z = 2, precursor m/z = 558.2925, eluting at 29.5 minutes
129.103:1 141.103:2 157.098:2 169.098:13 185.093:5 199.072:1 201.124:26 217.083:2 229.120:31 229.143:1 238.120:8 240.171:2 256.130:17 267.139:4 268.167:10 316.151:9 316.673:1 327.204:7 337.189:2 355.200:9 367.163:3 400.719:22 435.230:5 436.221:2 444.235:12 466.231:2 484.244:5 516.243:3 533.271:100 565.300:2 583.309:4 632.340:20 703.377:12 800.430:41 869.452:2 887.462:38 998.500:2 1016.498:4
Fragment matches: 436.221 (y_4) | 533.271 (y_5 +P) | 267.139 (y_5(2+)) | 632.340 (y_6 +V) | 316.673 (y_6(2+)) | 703.377 (y_7 +A) | 800.430 (y_8 +P) | 400.719 (y_8(2+)) | 887.462 (y_9 +S) | 444.235 (y_9(2+)) | 1016.498 (y_10 +E) | 229.120 (b_2 +VE) | 316.151 (b_3 +S) | 484.244 (b_5 +PA) | 583.309 (b_6 +V) | 516.243 (y_5-NH3) | 869.452 (y_9-H2O) | 435.230 (y_9-H2O(2+)) | 998.500 (y_10-H2O) | 466.231 (b_5-H2O) | 565.300 (b_6-H2O) | 201.124 (a_2) | 141.103 (internal-PA-CO) | 157.098 (internal-SP-CO) | 169.098 (internal-PA) | 185.093 (internal-SP) | 199.072 (internal-ES-H2O) | 217.083 (internal-ES) | 238.120 (internal-SPA-H2O) | 256.130 (internal-SPA) | 268.167 (internal-PAV) | 355.200 (internal-SPAV)
Top candidate: VESPAVPSSSR, confident, 99%
Modifications: none; Error: +7.7 ppm; Share of listed intensity explained: 96%; Bonds covered: 7 of 10; Observed mass: 1114.570 Da; Order not fixed by the main ion series: S8-R11

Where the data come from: Sample origin: Homo sapiens. For these spectra the fragmentation method was HCD.